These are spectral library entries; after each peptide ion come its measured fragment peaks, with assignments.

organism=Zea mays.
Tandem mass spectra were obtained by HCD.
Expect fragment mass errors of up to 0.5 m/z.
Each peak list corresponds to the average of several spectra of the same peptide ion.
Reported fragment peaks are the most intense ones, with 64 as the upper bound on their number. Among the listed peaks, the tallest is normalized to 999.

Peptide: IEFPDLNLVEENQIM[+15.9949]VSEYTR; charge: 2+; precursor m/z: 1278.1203
655.41|999 y5
1514.81|775 y12
440.23|734
1450.75|722
213.09|593
243.25|576 b2
1515.79|570 y12 isotope
901.54|553 y7
553.36|535
1613.86|531 y13
1451.85|521
1549.92|514
326.20|490
439.29|478 y3
754.50|423 y6
837.53|419
1550.89|355
1014.63|346 y8
568.37|338 y4
1385.71|336 y11
1192.67|327
1614.84|304 y13 isotope
175.19|301 y1
554.41|297
244.23|297
536.38|287
441.40|286
1015.76|286 y8 isotope
1322.77|285
1777.09|280
1257.78|270
902.49|269 y7 isotope
950.63|269
656.51|267 y5 isotope
1256.82|252 y10
215.19|252 a2
700.48|248
1042.67|248
1516.77|245
129.27|237
812.54|236 b7-NH3
1386.73|235 y11 isotope
228.22|234
1083.86|232 y18 2+
327.29|230
525.37|225
557.42|224
348.30|223
942.62|223 b8
1142.63|219 y9
1321.81|219
1455.93|219
715.70|213
652.52|206
136.07|206 imm(Y)
1662.97|202
360.20|201
183.22|198
829.57|196 b7
1078.70|196
624.34|194
423.30|193
755.52|191 y6 isotope
602.39|188 b5
Match confidence: 99%

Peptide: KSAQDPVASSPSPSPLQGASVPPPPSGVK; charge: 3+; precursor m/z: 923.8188
778.38|999 y8
794.01|501
779.36|450 y8 isotope
681.39|239 y7
859.36|200
584.29|183 y6
562.92|164
1339.64|164 b14
1092.52|134 y12
389.54|130
797.38|122 b8
780.38|116
839.35|116 b17 2+
971.49|116 b10
129.09|111 y1-H2O
903.59|108 b19 2+
341.24|107 y7 2+
877.43|107 y9
530.20|104 b5
761.52|98
726.35|95 b7
755.59|95
857.46|91
1155.51|91 b12
372.18|87 y4-H2O
1036.42|87 b22-NH3 2+ or b22-H2O 2+
1156.44|87
585.39|87 y6 isotope
339.14|86
716.31|85 y15 2+
894.56|85 b19-H2O 2+
710.43|84
174.98|83
884.41|81 b9
1340.58|80 b14 isotope
770.13|77
831.21|77
617.18|77
946.33|76
487.28|73 y5
355.14|72
858.32|72
1149.72|71
972.50|70 b10 isotope
571.38|69
795.01|66
817.45|66
915.86|66
937.99|66 b20-H2O 2+
914.98|65
964.43|65 y10
943.85|64
1093.54|64
718.61|63
973.57|62
655.15|62
996.57|60 b21 2+
653.31|60
240.09|60
554.49|60
650.34|59
900.01|59 y19 2+
185.04|58
396.23|57
Match confidence: 99%